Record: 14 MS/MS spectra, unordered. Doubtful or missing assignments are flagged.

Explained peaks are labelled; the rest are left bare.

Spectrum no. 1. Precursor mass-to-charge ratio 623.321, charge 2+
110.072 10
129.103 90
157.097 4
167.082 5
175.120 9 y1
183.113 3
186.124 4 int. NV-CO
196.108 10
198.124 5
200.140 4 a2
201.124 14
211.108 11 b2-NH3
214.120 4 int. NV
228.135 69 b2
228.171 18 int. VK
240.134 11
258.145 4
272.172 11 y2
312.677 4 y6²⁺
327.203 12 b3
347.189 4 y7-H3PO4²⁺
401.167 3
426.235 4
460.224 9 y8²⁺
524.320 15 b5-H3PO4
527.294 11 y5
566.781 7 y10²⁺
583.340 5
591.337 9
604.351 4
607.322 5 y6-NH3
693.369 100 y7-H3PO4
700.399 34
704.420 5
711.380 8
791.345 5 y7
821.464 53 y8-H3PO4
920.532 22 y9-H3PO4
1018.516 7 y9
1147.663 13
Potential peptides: {"INVKS[+79.9663]PPASPR": "99%"}
Explained intensity: 61%
Cleavages seen: 8 of 10
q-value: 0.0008

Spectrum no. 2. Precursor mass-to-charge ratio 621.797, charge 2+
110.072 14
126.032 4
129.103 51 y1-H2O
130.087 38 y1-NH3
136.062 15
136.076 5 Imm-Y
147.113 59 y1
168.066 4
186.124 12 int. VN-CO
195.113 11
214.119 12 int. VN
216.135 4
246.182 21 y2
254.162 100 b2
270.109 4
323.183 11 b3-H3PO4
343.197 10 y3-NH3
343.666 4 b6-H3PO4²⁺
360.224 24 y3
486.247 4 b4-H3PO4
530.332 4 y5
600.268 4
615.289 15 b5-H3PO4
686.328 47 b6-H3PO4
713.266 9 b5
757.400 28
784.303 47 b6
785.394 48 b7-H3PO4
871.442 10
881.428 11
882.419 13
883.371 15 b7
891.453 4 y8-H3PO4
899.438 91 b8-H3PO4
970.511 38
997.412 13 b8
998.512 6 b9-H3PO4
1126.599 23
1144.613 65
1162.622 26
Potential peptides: {"RPS[+79.9663]YEAVNVK": "99%"}
Explained intensity: 70%
Cleavages seen: 6 of 9
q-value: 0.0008

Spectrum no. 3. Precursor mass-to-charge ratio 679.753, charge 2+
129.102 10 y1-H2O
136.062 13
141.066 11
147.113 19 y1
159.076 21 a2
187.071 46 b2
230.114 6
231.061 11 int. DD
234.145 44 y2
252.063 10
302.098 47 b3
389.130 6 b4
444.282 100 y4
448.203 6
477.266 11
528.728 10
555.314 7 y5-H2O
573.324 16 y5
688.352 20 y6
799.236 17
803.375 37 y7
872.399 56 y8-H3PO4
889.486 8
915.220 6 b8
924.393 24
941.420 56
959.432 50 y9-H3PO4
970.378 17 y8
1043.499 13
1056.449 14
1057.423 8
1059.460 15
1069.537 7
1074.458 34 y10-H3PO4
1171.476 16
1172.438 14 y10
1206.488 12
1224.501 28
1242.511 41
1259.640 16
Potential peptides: {"ADDSS[+79.9663]DDEPLSK": "99%"}
Explained intensity: 62%
Cleavages seen: 9 of 11
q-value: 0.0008

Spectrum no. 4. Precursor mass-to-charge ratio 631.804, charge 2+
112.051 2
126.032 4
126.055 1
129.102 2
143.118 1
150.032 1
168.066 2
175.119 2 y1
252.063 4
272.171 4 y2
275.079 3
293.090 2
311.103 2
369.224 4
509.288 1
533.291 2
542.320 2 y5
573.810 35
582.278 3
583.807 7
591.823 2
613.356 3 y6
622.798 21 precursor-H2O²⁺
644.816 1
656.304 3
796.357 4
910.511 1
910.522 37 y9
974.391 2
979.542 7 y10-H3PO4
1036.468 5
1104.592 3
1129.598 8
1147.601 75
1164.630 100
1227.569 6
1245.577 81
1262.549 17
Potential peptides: {"QGS[+79.9663]PSLAGGRPR": "98%"}
Explained intensity: 16%
Cleavages seen: 5 of 11
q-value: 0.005

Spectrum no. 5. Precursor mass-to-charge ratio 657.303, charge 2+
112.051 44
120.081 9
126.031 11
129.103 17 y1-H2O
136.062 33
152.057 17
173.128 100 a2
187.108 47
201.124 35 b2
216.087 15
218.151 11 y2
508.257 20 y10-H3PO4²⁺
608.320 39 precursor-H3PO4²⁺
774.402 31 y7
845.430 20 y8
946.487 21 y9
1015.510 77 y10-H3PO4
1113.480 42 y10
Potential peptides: {"TVS[+79.9663]TADAQELAK": "90%"}
Explained intensity: 70%
Cleavages seen: 5 of 11
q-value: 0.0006

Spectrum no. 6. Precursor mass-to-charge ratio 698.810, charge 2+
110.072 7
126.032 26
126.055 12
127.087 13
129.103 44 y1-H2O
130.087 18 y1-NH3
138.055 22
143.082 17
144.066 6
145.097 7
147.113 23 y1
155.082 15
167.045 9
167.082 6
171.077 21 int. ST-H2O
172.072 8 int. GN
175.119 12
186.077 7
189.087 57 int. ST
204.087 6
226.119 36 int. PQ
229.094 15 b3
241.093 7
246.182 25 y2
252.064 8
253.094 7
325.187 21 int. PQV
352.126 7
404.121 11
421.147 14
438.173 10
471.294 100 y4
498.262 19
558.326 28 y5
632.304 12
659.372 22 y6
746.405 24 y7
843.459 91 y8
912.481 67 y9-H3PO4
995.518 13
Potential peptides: {"GGNGTS[+79.9663]PSTSPQVK": "98%"}
Explained intensity: 69%
Cleavages seen: 8 of 13

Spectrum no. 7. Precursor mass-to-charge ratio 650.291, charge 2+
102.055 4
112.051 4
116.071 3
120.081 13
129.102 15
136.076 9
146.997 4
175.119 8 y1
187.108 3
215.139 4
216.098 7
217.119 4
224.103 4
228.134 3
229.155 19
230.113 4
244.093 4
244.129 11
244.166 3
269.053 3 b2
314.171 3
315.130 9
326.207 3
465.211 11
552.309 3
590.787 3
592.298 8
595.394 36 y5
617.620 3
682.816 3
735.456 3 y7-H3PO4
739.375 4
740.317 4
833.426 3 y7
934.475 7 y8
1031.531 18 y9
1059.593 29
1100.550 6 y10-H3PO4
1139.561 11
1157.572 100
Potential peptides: {"TS[+79.9663]PTAS[+79.9663]PPLLR": "98%"}
Explained intensity: 21%
Cleavages seen: 5 of 10
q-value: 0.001

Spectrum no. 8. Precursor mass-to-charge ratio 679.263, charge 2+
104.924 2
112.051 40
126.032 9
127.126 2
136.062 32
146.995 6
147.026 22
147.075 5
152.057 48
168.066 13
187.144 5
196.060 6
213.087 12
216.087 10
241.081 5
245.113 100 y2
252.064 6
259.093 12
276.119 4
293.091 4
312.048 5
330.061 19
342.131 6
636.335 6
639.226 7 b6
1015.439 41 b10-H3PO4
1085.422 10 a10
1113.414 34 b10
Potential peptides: {"S[+79.9663]NSGGRPS[+79.9663]PIPE": "45%", "SNS[+79.9663]GGRPS[+79.9663]PIPE": "10%"}

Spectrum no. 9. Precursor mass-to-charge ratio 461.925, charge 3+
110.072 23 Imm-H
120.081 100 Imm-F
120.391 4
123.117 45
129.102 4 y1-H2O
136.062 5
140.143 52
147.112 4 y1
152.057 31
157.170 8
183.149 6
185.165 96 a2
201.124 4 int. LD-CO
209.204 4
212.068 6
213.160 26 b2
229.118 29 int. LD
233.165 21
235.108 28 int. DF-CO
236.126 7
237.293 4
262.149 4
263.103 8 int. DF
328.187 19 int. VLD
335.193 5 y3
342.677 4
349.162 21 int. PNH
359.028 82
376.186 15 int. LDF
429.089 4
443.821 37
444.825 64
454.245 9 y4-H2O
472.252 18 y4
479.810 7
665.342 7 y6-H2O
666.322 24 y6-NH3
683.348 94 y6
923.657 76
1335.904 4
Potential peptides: {"IVLDFIPNHTSK": "90%"}
Explained intensity: 53%
Cleavages seen: 5 of 11
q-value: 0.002

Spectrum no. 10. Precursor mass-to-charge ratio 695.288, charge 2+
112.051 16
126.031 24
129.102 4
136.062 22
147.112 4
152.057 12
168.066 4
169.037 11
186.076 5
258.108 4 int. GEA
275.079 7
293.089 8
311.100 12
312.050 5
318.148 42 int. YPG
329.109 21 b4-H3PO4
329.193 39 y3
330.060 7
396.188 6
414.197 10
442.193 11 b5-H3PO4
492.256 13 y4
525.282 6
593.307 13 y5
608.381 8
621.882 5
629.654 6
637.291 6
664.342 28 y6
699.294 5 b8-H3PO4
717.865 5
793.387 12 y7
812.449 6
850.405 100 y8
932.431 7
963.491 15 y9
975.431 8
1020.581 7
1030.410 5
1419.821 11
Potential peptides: {"DSGS[+79.9663]IGEATYPGR": "60%", "DS[+79.9663]GSIGEATYPGR": "40%"}

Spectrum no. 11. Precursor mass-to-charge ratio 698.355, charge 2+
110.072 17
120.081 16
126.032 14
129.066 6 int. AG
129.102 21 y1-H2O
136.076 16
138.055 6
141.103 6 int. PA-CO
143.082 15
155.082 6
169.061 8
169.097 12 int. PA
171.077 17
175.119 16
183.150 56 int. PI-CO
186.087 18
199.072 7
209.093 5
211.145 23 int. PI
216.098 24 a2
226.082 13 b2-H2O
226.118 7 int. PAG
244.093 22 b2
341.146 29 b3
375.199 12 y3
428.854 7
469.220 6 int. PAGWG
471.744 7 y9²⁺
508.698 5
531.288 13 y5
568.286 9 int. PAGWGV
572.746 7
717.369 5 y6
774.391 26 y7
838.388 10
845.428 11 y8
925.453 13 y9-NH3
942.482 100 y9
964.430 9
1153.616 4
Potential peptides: {"NEPIPAGWGVNNK": "99%"}
Explained intensity: 68%
Cleavages seen: 8 of 12
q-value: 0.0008

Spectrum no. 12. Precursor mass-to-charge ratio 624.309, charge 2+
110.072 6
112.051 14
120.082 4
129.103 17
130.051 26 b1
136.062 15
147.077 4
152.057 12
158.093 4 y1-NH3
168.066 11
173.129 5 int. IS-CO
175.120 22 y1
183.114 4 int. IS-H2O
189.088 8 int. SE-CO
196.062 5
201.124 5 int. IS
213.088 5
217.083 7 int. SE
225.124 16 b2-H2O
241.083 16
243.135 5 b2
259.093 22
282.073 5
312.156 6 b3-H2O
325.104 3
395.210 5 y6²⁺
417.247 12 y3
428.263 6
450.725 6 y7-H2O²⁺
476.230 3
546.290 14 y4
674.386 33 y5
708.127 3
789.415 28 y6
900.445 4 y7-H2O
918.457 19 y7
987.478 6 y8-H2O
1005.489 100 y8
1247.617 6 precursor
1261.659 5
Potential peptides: {"[+42.0106]-SISEDKELER": "99%"}
Explained intensity: 69%
Cleavages seen: 8 of 9
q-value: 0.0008

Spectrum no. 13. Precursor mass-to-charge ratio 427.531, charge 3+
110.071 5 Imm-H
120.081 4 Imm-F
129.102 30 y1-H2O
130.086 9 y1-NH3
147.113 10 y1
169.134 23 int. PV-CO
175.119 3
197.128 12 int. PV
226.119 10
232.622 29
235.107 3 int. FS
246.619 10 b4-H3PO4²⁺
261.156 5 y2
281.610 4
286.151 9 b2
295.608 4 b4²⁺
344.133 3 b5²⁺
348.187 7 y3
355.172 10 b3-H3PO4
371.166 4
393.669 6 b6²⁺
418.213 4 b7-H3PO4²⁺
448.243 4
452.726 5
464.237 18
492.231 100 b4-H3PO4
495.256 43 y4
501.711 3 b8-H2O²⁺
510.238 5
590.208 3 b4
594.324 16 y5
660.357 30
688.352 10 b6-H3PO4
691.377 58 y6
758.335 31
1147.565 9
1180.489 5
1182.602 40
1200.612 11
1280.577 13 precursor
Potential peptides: {"RES[+79.9663]HPVFSNK": "99%"}
Explained intensity: 66%
Cleavages seen: 7 of 9
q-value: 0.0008

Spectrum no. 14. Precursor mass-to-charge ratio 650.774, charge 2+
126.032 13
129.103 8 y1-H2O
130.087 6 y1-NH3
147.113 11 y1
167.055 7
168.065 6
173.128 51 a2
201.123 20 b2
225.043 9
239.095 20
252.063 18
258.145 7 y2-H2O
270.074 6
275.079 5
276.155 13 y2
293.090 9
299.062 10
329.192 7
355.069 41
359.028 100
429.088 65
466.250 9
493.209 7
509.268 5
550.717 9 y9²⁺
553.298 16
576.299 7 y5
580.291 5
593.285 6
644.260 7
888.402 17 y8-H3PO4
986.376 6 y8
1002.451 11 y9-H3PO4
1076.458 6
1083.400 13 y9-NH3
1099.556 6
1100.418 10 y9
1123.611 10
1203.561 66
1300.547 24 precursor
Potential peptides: {"SLNNS[+79.9663]ESNVEK": "95%"}
Explained intensity: 32%
Cleavages seen: 5 of 10
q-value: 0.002

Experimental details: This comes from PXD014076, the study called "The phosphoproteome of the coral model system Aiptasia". The sample material stems from Exaiptasia diaphana. Protein cleavage by trypsin. Peaks come from MaxQuant's processed lists, in which most multiply charged fragments are given as 1+.